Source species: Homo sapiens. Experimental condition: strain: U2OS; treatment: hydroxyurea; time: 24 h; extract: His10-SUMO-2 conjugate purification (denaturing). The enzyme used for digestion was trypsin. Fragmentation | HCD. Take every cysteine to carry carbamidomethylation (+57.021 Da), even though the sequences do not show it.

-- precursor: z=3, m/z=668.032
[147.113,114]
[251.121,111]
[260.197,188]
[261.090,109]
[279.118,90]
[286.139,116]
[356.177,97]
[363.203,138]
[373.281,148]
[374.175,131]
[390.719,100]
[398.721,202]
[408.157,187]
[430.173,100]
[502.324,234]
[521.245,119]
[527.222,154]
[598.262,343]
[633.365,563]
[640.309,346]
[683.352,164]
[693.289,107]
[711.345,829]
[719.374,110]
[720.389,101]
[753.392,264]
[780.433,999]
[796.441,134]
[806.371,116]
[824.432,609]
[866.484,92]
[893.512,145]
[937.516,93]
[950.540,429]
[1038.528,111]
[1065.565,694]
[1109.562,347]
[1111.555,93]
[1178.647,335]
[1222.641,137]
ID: APYEHLIIDGLFMEILK [high, 99%]
Modifications: none; Elemental formula: C95H148N20O25S; Calculated monoisotopic mass: 2001.0645 Da; Matched intensity: 87%; Source protein: E3 SUMO-protein ligase PIAS1 (PIAS1, O75925); Species: Homo sapiens; Order taken from the database: A1-H5
Assigned peaks: 147.113 y1 | 251.121 FM-CO internal | 260.197 y2 | 261.090 ME internal | 279.118 FM internal | 286.139 IDG internal | 356.177 b6++ | 373.281 y3 | 374.175 MEI internal | 390.719 y6++ | 408.157 FME internal | 430.173 YEH internal | 502.324 y4 | 521.245 LFME internal | 527.222 PYEH internal | 598.262 b5 | 633.365 y5 | 640.309 PYEHL internal | 683.352 a6 | 711.345 b6 | 753.392 PYEHLI internal | 780.433 y6 | 824.432 b7 | 893.512 y7 | 937.516 b8 | 950.540 y8 | 1065.565 y9 | 1109.562 b10 | 1178.647 y10 | 1222.641 b11